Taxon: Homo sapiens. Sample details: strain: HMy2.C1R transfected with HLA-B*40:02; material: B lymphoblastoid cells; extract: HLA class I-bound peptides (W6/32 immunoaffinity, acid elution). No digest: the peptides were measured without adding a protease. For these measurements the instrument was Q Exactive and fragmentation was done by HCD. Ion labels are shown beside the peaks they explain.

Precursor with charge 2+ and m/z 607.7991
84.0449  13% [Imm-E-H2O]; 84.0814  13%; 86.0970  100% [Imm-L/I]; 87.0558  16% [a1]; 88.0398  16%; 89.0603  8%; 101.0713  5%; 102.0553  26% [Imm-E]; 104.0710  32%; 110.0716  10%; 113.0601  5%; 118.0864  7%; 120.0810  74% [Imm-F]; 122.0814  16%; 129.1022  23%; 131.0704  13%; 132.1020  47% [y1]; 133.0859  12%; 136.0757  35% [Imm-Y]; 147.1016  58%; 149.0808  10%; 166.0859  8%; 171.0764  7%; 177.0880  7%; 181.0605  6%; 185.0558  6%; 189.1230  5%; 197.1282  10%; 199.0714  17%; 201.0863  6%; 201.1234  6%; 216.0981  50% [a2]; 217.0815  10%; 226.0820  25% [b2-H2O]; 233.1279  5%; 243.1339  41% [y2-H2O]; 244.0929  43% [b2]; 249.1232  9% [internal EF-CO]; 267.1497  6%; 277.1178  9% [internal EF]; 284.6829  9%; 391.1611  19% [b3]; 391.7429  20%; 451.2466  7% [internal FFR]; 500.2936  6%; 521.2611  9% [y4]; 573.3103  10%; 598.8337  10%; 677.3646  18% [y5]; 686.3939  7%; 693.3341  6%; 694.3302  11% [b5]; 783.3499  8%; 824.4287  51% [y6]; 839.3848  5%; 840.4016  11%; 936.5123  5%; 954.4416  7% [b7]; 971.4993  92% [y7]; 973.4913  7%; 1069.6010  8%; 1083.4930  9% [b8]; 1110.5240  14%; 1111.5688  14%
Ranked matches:
#1 NEFFRPYEL [90%]
Mods: none | Formula: C58H79N13O16 | Theoretical neutral mass: 1213.5768 Da | Bond coverage: 6 of 8 | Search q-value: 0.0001 | Source protein: Polyphosphoinositide phosphatase (FIG4, Q92562) | Residues: 675-683 | Species: Homo sapiens | Observed mass: 1213.584 Da | Order not fixed by the main ion series: N1-E2, P6-Y7